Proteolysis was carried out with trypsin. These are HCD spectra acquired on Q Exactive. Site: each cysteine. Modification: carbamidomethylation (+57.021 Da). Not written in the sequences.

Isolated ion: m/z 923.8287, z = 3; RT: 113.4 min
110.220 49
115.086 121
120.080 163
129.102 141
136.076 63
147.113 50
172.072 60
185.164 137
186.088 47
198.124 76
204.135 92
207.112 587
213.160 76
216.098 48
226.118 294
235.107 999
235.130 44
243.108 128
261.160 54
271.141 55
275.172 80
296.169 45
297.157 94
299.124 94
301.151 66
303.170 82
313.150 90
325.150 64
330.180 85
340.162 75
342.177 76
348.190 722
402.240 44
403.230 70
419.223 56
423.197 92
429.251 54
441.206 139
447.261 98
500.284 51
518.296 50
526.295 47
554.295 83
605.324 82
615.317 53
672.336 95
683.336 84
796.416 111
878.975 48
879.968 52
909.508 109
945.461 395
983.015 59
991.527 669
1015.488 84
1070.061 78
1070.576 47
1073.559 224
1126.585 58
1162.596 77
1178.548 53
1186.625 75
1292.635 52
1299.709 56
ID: SFLVANGVPQSQLELIKPQDTTGAAGK 0.99
Precursor error: -2.4 ppm | Backbone bonds with an ion: 15 of 26 | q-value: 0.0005 | Order not fixed by the main ion series: S1-F2, N6-V8, P9-Q10, S11-E14, P18-D20, G23-A24
Fragment assignments:
y1	147.113
y2	204.135
y3	275.172
y5	403.230
y7	605.324
y7++	303.170
y10	945.461
y11	1073.559
y12	1186.625
y13	1299.709
y17++	878.975
y19++	991.527
y22++	1126.585
b2	235.107
b3	348.190
b4	447.261
b5	518.296
y1-H2O	129.102
y19-NH3++	983.015
b3-H2O	330.180
b4-H2O	429.251
b5-H2O	500.284
b6-NH3	615.317
b7-NH3	672.336
a2	207.112
internal-NG	172.072
internal-LV-CO	185.164
internal-AN	186.088
internal-PQ-CO	198.124
internal-LV	213.160
internal-QS	216.098
internal-PQ	226.118
internal-ANG	243.108
internal-FL	261.160
internal-NGV	271.141
internal-TGAA	301.151
internal-PQS	313.150
internal-VANG	342.177
internal-PQSQ	441.206
internal-PQSQL	554.295
internal-PQSQLE	683.336
immonium F	120.080